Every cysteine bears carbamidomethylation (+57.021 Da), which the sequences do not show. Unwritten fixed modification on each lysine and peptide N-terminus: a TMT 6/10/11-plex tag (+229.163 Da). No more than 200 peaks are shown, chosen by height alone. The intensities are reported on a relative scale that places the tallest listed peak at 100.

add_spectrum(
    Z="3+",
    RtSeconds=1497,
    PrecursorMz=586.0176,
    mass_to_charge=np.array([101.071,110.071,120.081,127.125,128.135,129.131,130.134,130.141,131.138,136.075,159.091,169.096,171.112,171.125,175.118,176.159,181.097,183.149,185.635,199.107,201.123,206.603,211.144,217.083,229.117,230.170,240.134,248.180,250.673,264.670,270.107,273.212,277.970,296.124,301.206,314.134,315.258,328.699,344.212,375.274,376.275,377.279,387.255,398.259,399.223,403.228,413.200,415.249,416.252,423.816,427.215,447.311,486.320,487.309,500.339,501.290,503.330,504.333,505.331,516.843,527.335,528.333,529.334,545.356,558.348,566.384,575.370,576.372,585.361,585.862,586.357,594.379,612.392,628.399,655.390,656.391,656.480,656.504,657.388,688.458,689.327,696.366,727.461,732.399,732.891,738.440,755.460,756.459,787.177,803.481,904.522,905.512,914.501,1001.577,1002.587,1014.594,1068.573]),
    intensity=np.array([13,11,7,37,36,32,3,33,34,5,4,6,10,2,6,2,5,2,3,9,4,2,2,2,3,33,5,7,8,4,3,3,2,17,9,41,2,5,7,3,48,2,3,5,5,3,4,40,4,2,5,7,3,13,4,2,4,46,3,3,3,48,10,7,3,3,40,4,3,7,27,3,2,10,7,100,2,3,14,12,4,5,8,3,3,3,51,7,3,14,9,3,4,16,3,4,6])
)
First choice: NAIQVPTDLAQK, probability 99%
Mods: only the fixed ones
Molecular formula: C72[13C]8H136N18[15N]2O23
Monoisotopic mass: 1755.0296 Da
Precursor error: +0.8 ppm
Matched intensity: 78%
Cleavages seen: 11 of 11
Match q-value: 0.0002
Organism: Gallus gallus
Measured neutral mass: 1755.031 Da
Residues the ladder does not order: none
Interpreted peaks:
- 101.071: imm Q
- 127.125: reporter
- 128.135: reporter
- 129.131: reporter
- 130.134: reporter
- 130.141: reporter
- 131.138: reporter
- 171.112: internal PT-CO
- 181.097: internal PT-H2O
- 199.107: internal PT
- 201.123: internal DL-CO
- 217.083: internal TD
- 229.117: internal DL
- 230.170: intact tag
- 296.124: internal PTD-H2O
- 314.134: internal PTD
- 344.212: b1
- 376.275: y1
- 377.279: y1 13C
- 387.255: a2
- 413.200: internal VPTD
- 415.249: b2
- 416.252: b2 13C
- 427.215: internal PTDL
- 486.320: y2-H2O
- 487.309: y2-NH3
- 500.339: a3
- 501.290: y7(2+)
- 504.333: y2
- 528.333: b3
- 529.334: b3 13C
- 558.348: y3-NH3
- 575.370: y3
- 576.372: y3 13C
- 628.399: a4
- 656.391: b4
- 657.388: b4 13C
- 688.458: y4
- 727.461: a5
- 738.440: b5-NH3
- 755.460: b5
- 756.459: b5 13C
- 803.481: y5
- 904.522: y6
- 1001.577: y7
- 1002.587: y7 13C

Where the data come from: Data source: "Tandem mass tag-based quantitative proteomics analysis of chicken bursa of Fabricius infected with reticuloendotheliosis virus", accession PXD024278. Origin (species): Gallus gallus. Sample conditions: strain: specific-pathogen-free chicken; material: bursa of Fabricius; fraction: 5. Proteolysis: trypsin. Tandem mass spectra were obtained on Q Exactive Plus by means of HCD fragmentation.